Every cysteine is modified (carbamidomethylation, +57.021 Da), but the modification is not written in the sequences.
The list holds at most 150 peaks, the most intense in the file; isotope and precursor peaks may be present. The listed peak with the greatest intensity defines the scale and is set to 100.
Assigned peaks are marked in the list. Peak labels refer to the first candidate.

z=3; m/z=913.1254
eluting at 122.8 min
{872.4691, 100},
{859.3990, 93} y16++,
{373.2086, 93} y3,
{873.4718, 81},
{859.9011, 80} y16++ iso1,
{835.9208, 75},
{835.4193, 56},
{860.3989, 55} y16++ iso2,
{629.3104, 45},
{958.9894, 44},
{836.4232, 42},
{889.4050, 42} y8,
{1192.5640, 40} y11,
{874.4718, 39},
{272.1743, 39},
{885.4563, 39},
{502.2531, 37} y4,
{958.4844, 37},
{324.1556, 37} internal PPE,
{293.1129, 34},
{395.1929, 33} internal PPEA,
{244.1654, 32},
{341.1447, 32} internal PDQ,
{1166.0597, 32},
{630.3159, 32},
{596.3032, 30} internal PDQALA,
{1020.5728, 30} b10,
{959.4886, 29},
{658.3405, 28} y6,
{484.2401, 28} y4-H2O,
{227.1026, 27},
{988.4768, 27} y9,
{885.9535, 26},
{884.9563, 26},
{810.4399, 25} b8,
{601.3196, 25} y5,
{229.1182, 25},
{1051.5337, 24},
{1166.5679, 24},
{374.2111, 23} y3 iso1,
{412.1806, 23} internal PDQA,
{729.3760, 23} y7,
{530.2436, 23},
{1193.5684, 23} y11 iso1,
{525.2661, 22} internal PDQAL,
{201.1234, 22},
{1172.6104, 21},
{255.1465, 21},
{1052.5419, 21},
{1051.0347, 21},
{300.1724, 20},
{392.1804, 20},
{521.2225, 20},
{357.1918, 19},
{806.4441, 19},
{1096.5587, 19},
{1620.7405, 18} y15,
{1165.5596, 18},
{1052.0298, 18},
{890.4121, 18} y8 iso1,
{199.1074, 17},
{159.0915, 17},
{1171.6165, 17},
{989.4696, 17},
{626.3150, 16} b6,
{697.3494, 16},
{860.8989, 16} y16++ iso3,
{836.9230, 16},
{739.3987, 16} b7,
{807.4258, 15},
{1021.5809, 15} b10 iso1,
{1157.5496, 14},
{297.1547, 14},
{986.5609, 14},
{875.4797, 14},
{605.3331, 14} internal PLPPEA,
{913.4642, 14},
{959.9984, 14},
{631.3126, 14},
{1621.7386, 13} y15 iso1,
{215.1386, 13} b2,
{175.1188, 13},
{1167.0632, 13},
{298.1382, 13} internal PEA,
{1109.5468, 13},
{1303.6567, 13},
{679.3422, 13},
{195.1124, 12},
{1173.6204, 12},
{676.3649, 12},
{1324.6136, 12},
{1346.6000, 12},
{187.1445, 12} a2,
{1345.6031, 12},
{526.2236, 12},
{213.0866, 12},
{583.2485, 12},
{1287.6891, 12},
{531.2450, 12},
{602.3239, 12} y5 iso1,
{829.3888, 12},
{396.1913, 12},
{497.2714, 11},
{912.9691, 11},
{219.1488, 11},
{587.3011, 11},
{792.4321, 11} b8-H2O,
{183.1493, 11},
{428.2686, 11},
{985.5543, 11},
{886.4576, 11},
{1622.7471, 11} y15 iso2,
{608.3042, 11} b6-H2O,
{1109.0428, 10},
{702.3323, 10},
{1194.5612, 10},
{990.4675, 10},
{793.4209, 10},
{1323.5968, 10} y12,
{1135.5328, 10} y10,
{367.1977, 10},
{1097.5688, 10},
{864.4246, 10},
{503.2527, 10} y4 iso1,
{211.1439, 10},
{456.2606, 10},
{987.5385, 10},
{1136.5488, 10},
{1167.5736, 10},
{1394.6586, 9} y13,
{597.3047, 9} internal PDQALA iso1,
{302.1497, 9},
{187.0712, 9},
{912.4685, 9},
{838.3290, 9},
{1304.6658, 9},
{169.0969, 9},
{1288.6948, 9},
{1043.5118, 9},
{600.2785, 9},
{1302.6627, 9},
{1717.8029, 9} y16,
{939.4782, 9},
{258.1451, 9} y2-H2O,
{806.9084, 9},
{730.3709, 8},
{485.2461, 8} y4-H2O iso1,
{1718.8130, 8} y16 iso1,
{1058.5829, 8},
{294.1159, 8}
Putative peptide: ITPDQALAPLPPEAMGFVCAGVEPEK - 99%
Calculated monoisotopic mass: 2736.3503 Da
Precursor error: +1.5 ppm
Matched intensity: 37%
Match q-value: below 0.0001
From protein: Transcriptional regulator, AraC family (SPO1002, Q5LUQ1)
Position in protein: 78-103
Protein's organism: Ruegeria pomeroyi
Likely co-fragmented peptide: WLGVMPGFTNTLNDGQFVGTCVRPGLTPEETPR [z=4] - 175.1188 y1; 272.1743 y2; 300.1724 b2; 357.1918 b3; 456.2606 b4; 587.3011 b5; 1096.5587 y10

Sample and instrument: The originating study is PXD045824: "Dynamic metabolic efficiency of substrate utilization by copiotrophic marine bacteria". The study covers Alteromonas macleodii and Ruegeria pomeroyi DSS-3. The digestion used trypsin. Acquisition was done on Orbitrap Fusion.